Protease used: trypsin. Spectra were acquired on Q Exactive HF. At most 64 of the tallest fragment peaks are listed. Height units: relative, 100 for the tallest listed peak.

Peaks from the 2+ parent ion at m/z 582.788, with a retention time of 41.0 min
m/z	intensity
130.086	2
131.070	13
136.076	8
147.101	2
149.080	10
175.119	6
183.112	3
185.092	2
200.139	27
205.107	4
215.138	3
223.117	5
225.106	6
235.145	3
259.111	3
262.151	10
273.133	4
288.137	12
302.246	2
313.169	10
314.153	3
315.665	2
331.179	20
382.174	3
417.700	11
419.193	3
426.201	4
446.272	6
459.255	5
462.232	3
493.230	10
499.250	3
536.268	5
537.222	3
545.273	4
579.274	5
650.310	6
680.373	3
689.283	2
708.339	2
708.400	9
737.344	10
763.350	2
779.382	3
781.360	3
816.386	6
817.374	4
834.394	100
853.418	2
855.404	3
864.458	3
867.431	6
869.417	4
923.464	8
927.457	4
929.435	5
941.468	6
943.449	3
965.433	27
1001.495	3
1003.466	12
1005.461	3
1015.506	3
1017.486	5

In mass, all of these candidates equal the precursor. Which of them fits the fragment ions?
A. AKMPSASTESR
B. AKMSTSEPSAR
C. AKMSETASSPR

The answer is A, AKMPSASTESR.

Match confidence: 99%
Ions assigned: y1 at 175.119, b2-NH3 at 183.112, internal-PS at 185.092, b2 at 200.139, y2 at 262.151, b3-H2O at 313.169, b3-NH3 at 314.153, b3 at 331.179, y8++ at 417.700, y5 at 579.274, y6 at 650.310, y7 at 737.344, y8-H2O at 816.386, y8-NH3 at 817.374, y8 at 834.394, y9 at 965.433